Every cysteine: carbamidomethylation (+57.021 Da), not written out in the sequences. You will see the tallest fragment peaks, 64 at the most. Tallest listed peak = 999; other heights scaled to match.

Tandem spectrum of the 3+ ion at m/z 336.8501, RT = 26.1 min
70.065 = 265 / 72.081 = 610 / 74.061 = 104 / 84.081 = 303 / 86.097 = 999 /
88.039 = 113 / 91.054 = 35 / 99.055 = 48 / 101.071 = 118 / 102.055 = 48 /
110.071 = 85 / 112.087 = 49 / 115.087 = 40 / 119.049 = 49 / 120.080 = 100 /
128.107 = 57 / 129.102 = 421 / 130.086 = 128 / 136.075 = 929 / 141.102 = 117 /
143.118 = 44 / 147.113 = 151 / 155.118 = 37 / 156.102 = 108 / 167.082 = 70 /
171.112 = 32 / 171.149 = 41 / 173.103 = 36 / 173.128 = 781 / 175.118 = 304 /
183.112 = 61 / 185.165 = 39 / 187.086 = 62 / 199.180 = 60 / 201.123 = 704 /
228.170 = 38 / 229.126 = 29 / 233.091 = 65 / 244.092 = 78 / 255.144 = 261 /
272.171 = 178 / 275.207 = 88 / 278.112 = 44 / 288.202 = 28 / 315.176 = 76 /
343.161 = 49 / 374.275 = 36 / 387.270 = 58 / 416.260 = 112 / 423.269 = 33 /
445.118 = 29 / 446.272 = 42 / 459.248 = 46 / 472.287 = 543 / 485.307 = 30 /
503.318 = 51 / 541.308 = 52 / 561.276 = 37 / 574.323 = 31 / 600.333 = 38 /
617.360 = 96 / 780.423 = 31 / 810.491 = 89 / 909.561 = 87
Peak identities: 72.081 is immonium V; 74.061 is y1++; 84.081 is immonium K-NH3; 86.097 is immonium L/I; 88.039 is a1; 102.055 is immonium E; 129.102 is y1-H2O; 130.086 is y1-NH3; 136.075 is immonium Y; 147.113 is y1; 201.123 is a2; 228.170 is int VK; 244.092 is int NE; 275.207 is y2; 278.112 is int YN; 343.161 is int NEV; 374.275 is y3; 485.307 is y4-H2O; 503.318 is y4; 600.333 is y5-NH3; 617.360 is y5; 780.423 is y6
Candidate peptides:
#1 DIYNEVKK, probability 99%
Modified residues: none | Calculated mass: 1007.5288 Da | Intensity explained: 53% | Bonds covered: 6 of 7 | Source protein: Antigen Sm21.7 (SM21.7, P32070) | Residues: 116-123 | Taxon: Schistosoma mansoni | Neutral mass: 1007.528 Da | Order not fixed by the main ion series: D1-I2

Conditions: The sample comes from Schistosoma mansoni. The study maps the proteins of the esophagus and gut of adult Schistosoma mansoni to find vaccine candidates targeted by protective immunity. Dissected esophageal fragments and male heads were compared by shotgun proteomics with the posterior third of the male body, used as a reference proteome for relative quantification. Recorded for this sample: material: male posterior third (back end); time: adult, 45 days after mouse infection; sex: male. Protein digestion was performed with trypsin.